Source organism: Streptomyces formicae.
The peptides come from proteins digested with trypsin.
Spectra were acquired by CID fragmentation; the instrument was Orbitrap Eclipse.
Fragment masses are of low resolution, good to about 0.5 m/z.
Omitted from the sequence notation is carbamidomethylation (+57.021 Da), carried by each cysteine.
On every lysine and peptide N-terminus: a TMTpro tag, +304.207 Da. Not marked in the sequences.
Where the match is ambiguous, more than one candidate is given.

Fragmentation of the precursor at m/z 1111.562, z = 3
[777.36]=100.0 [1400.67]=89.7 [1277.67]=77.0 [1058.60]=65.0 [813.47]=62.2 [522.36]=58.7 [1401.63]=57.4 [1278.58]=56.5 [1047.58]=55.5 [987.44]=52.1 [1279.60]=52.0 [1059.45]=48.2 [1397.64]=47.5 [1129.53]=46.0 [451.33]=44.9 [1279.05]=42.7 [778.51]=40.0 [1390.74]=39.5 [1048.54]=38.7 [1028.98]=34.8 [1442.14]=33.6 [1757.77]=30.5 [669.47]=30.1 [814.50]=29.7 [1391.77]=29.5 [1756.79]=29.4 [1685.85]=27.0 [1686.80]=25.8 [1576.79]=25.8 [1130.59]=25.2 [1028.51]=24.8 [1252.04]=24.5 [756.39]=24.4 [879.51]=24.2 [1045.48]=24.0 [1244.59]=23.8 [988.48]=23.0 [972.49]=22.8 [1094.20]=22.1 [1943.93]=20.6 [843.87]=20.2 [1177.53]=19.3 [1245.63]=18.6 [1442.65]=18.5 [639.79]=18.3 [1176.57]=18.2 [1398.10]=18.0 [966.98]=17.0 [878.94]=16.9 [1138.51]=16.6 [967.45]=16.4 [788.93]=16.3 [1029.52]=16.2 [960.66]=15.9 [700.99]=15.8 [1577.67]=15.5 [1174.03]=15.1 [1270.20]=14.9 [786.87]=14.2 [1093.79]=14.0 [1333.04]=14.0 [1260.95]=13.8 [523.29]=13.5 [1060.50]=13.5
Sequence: DGGGGEPLAADGVGDLADAITESFGSFAK [0.99]
Modified residues: only the fixed ones
Molecular formula: C133[13C]14H228N32[15N]4O51
Monoisotopic mass: 3331.6705 Da
Share of listed intensity explained: 82%
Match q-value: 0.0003
Stretches of unproven order: D1-E6, P7-L8, G12-V13, G14-D15, D18-A19
Ions assigned: 451.33 y1 | 522.36 y2 | 523.29 y2 13C | 639.79 y9^2 | 669.47 y3 | 700.99 b13^2 | 756.39 y4 | 777.36 b6 | 778.51 b6 13C | 786.87 b15^2 | 788.93 y12^2 | 813.47 y5 | 814.50 y5 13C | 843.87 b16^2 | 878.94 b17^2 | 960.66 y6 | 966.98 y16^2 | 987.44 b8 | 988.48 b8 13C | 1028.98 b20^2 | 1045.48 y18^2 | 1047.58 y7 | 1048.54 y7 13C | 1058.60 b9 | 1059.45 b9 13C | 1093.79 y19-H2O^2 | 1129.53 b10 | 1130.59 b10 13C | 1138.51 y20^2 | 1174.03 y21^2 | 1176.57 y8 | 1244.59 b11 | 1245.63 b11 13C | 1260.95 b24^2 | 1277.67 y9 | 1278.58 y9 13C | 1279.05 y23^2 | 1333.04 b26^2 | 1390.74 y10 | 1391.77 y10 13C | 1400.67 b13 | 1401.63 b13 13C | 1442.14 b28^2 | 1576.79 y12 | 1577.67 y12 13C | 1685.85 b16 | 1686.80 b16 13C | 1756.79 b17 | 1757.77 b17 13C